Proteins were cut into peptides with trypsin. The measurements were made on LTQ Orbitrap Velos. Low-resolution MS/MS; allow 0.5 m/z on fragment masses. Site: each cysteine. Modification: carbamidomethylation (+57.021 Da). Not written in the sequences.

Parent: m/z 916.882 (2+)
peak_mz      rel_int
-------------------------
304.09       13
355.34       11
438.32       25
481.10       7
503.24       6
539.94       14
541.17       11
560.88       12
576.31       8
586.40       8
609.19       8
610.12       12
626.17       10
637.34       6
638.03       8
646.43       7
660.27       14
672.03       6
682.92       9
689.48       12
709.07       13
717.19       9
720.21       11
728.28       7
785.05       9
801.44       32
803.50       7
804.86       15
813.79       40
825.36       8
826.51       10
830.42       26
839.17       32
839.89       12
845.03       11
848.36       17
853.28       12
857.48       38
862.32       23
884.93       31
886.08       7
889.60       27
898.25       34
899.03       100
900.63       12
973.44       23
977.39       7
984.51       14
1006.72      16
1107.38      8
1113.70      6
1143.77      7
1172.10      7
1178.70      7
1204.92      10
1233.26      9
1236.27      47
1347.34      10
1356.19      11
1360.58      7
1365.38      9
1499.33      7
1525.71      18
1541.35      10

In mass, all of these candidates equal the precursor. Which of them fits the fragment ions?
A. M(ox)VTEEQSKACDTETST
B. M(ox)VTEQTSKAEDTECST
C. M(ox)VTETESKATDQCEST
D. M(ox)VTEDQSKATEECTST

(D)
Matched b and y ions by option: 4 for A, 5 for B, 4 for C and 13 for D.

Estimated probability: 99%
Peak assignments: {"b6": 720.21, "y14-H2O^2+": 785.05, "b14^2+": 813.79, "b15^2+": 857.48, "y8": 898.25, "b10": 1107.38, "y10": 1113.70, "b11": 1236.27, "b12": 1365.38, "b13": 1525.71}